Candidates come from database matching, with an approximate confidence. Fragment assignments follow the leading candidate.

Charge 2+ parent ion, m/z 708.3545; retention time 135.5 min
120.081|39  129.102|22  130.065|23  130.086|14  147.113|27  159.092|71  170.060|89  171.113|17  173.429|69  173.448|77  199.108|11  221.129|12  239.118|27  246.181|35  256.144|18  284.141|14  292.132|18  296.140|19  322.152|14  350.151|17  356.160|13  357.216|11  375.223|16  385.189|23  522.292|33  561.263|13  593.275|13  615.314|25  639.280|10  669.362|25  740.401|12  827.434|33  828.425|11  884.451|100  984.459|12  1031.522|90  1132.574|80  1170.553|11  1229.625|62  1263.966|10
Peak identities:
* 120.081 = immonium F
* 129.102 = y1-H2O
* 130.086 = y1-NH3
* 147.113 = y1
* 159.092 = immonium W
* 171.113 = PT-CO internal
* 199.108 = PT internal
* 246.181 = y2
* 256.144 = a2
* 284.141 = b2
* 292.132 = FGS internal
* 357.216 = y3-H2O
* 375.223 = y3
* 385.189 = b3
* 522.292 = y4
* 615.314 = y11++
* 669.362 = y5
* 740.401 = y6
* 827.434 = y7
* 884.451 = y8
* 1031.522 = y9
* 1132.574 = y10
* 1229.625 = y11
Best hit: WPTFGSAFFEVK [0.99]
PTMs: none; Precursor mass error: +1.6 ppm; Matched intensity: 64%

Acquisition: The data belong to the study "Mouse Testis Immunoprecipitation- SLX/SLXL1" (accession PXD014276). The analysed material came from Mus musculus. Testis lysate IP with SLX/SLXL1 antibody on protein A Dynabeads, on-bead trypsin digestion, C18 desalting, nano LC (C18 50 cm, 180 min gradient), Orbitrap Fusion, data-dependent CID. Sample details: material: testis lysate; treatment: SLX/SLXL1 antibody immunoprecipitation. Proteins were proteolysed with trypsin. Fragmentation used: HCD.